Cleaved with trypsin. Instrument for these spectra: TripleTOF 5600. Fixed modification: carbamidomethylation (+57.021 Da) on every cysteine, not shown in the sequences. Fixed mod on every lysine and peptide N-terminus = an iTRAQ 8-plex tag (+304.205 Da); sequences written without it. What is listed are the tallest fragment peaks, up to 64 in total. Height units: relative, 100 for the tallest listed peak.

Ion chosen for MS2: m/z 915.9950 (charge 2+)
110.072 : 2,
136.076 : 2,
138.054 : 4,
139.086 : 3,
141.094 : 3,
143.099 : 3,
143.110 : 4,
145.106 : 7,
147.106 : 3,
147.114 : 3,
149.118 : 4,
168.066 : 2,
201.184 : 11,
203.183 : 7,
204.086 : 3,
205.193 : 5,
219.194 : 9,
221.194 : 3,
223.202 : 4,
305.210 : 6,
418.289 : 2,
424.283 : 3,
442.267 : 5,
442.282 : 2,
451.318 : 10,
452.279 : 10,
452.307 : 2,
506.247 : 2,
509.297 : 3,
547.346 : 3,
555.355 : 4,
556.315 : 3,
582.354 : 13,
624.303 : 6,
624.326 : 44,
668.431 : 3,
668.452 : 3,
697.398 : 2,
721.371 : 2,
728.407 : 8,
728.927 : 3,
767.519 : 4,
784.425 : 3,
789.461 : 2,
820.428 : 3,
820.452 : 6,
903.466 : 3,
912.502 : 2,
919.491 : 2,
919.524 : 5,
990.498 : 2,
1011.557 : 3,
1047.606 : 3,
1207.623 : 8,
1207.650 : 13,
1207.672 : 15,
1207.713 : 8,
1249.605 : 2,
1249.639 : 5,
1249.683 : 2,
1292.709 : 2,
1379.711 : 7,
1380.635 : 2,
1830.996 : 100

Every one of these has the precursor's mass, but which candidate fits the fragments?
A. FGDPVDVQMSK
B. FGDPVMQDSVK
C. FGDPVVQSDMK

It is C, FGDPVVQSDMK. Matches (b and y ions) = 9 for A, 9 for B and 14 for C.

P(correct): 0.99
Matched peaks: a1 424.28, y1 451.32, b1 452.28, b2 509.30, y2 582.35, b3 624.33, y3 697.40, b4 721.37, y4 784.43, b5 820.45, b6 919.52, y6 1011.56, y8 1207.67, b9 1249.64, y10 1379.71, prec 1831.00